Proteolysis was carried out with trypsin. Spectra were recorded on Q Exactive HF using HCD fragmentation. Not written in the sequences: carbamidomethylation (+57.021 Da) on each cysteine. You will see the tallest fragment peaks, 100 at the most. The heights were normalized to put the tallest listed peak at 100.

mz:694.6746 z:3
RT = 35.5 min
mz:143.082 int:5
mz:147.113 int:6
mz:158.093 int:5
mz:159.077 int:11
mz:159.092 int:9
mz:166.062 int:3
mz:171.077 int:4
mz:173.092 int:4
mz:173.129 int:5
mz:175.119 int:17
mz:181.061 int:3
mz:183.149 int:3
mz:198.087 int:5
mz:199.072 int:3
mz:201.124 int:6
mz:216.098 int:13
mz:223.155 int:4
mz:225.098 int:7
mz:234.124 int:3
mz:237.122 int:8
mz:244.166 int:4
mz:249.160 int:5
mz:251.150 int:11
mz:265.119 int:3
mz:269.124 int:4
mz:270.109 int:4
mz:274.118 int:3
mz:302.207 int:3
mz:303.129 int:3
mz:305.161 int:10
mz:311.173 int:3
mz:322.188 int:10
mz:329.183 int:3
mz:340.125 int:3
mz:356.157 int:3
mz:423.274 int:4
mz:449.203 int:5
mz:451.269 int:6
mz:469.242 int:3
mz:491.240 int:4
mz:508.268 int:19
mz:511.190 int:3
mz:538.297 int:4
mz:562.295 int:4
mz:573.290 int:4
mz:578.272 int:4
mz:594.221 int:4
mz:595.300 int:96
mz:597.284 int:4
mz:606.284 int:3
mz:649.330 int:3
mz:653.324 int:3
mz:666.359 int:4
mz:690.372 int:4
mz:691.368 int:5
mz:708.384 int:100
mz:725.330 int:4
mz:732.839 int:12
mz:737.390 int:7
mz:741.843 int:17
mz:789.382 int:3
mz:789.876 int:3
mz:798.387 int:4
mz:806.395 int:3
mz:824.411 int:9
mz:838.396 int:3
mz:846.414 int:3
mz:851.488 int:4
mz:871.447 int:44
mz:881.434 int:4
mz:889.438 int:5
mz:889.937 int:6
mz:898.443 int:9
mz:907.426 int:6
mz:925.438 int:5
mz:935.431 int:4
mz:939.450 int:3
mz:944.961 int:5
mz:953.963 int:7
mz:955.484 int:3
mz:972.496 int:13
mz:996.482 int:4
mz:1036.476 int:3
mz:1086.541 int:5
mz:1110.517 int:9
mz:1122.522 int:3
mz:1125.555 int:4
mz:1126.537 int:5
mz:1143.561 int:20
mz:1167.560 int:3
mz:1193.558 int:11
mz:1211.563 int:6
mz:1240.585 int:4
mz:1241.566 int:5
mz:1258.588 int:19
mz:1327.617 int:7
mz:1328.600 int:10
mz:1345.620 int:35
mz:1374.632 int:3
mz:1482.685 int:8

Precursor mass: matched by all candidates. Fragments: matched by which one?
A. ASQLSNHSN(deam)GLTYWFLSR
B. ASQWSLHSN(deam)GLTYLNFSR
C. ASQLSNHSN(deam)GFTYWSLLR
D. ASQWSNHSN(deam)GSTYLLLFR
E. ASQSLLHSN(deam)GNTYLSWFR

ASQSLLHSN(deam)GNTYLSWFR, choice E. Matched b and y ions by option: 11 for A, 3 for B, 4 for C, 4 for D and 23 for E.

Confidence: confident
Peak labels:
y1-NH3	158.093
b2	159.077
W immonium	159.092
internal-SL-CO	173.129
y1	175.119
internal-SQ-H2O	198.087
internal-SL	201.124
internal-SQ	216.098
internal-LH-CO	223.155
internal-HS	225.098
internal-TY-CO	237.122
internal-LH	251.150
internal-TY	265.119
b3-H2O	269.124
b3-NH3	270.109
internal-SW	274.118
internal-SQS	303.129
y2-NH3	305.161
internal-QSL-H2O	311.173
y2	322.188
internal-QSL	329.183
internal-HSN(deam)	340.125
b4-H2O	356.157
internal-SLLH	451.269
b5-H2O	469.242
y3-NH3	491.240
y3	508.268
y4-NH3	578.272
y4	595.300
b12-H2O++	597.284
b12++	606.284
y5-H2O	690.372
y5	708.384
y12-H2O++	732.839
b7	737.390
y12++	741.843
y13-H2O++	789.382
y13-NH3++	789.876
y13++	798.387
y14-NH3++	846.414
y6	871.447
y15-H2O++	889.438
y15-NH3++	889.937
y15++	898.443
b9	939.450
y16-NH3++	953.963
y7	972.496
b10	996.482
y8	1086.541
b11	1110.517
y9-H2O	1125.555
y9-NH3	1126.537
y9	1143.561
b12-H2O	1193.558
b12	1211.563
y10-H2O	1240.585
y10-NH3	1241.566
y10	1258.588
y11-H2O	1327.617
y11-NH3	1328.600
y11	1345.620
b13	1374.632
y12	1482.685